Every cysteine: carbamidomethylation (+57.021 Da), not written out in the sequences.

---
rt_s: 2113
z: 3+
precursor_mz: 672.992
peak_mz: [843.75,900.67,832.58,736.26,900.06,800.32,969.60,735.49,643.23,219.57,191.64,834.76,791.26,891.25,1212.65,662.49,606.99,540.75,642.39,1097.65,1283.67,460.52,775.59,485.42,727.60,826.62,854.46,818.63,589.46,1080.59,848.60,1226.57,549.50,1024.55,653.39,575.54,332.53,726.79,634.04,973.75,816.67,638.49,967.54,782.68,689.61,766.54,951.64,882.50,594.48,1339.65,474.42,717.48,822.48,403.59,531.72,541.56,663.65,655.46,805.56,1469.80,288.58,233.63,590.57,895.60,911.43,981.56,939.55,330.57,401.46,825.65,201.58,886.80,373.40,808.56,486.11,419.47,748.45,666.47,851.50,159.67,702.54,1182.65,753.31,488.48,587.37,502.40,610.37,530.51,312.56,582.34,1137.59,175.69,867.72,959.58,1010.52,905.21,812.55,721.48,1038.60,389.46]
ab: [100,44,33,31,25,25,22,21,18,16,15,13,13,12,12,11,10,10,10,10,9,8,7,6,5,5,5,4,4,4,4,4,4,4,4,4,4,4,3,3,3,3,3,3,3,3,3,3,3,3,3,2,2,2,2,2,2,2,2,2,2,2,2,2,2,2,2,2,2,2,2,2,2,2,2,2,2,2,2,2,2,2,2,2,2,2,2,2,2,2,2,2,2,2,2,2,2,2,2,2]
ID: AFLSEWADQHGLSDATLR
Certainty: 90%
Chemical formula: C89H133N25O29
Monoisotopic mass: 2015.9701 Da
Cleavages seen: 14 of 17
Precursor neutral mass: 2015.954 Da
Marked peaks: 843.75 y15++ | 832.58 y8 | 900.06 y16++ | 800.32 y14++ | 969.60 y9 | 735.49 y13++ | 834.76 y15-H2O++ | 791.26 y14-H2O++ | 891.25 y16-H2O++ | 1212.65 y11 | 662.49 y6 | 606.99 y11++ | 540.75 y10-H2O++ or y10-NH3++ | 642.39 y12++ | 1097.65 y10 | 1283.67 y12 | 460.52 y4 | 775.59 y7 | 485.42 y9++ | 549.50 y10++ | 575.54 y5 | 973.75 y17++ | 951.64 y9-H2O | 663.65 y6 isotope | 805.56 b7 | 1469.80 y13 | 419.47 b4

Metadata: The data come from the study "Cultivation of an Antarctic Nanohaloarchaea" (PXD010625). Peptides were produced with trypsin as the protease. MS/MS acquired on Orbitrap Fusion Lumos. Low-resolution MS/MS; allow 0.5 m/z on fragment masses.